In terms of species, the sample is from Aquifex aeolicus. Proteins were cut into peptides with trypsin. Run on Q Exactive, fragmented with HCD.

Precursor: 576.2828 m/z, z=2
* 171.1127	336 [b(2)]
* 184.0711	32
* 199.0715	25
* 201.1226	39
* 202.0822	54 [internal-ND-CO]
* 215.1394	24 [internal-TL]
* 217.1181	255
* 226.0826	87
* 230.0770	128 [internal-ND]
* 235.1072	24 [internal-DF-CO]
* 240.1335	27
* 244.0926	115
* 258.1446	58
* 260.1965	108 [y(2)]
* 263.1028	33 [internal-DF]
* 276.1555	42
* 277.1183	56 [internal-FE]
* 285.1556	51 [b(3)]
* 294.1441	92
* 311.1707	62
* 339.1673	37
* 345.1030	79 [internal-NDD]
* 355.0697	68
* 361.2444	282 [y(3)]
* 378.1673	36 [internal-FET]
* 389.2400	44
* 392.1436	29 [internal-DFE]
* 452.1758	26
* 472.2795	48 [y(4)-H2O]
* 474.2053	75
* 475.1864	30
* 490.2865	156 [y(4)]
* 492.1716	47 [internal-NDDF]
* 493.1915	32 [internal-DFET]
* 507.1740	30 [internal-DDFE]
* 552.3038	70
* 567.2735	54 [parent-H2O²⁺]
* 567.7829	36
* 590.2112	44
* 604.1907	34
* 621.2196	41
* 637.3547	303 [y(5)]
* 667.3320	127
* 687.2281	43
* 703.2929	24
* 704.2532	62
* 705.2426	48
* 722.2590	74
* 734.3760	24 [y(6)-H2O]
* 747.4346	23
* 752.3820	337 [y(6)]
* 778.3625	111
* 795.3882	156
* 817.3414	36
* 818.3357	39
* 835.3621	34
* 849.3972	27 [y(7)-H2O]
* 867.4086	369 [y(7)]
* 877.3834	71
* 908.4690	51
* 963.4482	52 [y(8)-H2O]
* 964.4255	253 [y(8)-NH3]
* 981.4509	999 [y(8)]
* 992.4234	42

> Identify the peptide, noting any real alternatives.
GINDDFETLK (prob. 99%)

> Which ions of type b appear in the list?
b2 and b3.

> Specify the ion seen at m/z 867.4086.
m/z: 867.4086 | Ion: y(7) | Description: the last 7 residues (DDFETLK), charge 1+